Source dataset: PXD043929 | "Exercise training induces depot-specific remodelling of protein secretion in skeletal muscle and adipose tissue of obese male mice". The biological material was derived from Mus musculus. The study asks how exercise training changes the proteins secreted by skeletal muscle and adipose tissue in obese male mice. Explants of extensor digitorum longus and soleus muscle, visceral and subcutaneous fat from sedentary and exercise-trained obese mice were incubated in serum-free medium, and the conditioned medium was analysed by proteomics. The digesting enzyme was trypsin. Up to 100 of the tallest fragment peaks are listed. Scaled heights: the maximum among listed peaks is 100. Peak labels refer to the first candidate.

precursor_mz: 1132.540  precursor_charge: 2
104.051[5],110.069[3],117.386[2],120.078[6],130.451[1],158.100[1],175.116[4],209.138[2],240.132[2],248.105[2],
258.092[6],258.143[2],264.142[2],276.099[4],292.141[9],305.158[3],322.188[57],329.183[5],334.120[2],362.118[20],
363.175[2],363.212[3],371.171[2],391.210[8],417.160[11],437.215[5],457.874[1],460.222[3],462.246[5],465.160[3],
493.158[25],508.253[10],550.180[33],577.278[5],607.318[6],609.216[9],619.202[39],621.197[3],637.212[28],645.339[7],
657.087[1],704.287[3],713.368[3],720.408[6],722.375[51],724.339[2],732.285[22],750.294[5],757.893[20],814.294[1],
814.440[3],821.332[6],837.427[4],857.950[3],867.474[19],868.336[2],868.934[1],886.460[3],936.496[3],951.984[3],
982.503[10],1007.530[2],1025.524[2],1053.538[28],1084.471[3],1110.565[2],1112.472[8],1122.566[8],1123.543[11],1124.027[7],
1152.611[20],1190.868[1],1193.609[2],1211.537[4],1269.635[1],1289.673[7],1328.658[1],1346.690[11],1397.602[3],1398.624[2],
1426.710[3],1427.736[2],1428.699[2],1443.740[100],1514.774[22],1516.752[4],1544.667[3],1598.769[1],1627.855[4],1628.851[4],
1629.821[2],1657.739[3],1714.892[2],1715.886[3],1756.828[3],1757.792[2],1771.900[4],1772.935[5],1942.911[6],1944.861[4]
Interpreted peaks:
175.116  y(1) +R
322.188  y(2) +F
437.215  y(3) +D
508.253  y(4) +A
607.318  y(5) +V
720.408  y(6) +L
867.474  y(7) +F
982.503  y(8) +D
1053.538  y(9) +A
1152.611  y(10) +V
1289.673  y(11) +H
645.339  y(11)++
1346.690  y(12) +G
1443.740  y(13) +P
722.375  y(13)++
1514.774  y(14) +A
757.893  y(14)++
1627.855  y(15) +L
814.440  y(15)++
1714.892  y(16) +S
857.950  y(16)++
1771.900  y(17) +G
886.460  y(17)++
951.984  y(18)++ +M
1025.524  y(19)++ +F
362.118  b(3) +C(+39.99)AF
493.158  b(4) +M
550.180  b(5) +G
637.212  b(6) +S
750.294  b(7) +L
821.332  b(8) +A
1112.472  b(11) +PGH
1211.537  b(12) +V
1397.602  b(14) +AD
1544.667  b(15) +F
1657.739  b(16) +L
1756.828  b(17) +V
1942.911  b(19) +AD
305.158  y(2)-NH3
1426.710  y(13)-NH3
713.368  y(13)-H2O++
619.202  b(6)-H2O
732.285  b(7)-H2O
334.120  a(3)
465.160  a(4)
609.216  a(6)
1084.471  a(11)
1123.543  precursor-H2O++
1124.027  precursor-NH3++
292.141  internal PGH
329.183  internal GSLA
363.175  internal APGH
391.210  internal PGHV
462.246  internal PGHVA
577.278  internal PGHVAD
104.051  imm. M
110.069  imm. H
120.078  imm. F
1628.851  y(15) M+1
1715.886  y(16) M+1
Suggested sequence: C(+39.99)AFMGSLAPGHVADFLVADFR
Probability: 0.75
Runners-up: another sequence or form (confidence 0.25)
Measured neutral mass: 2263.065 Da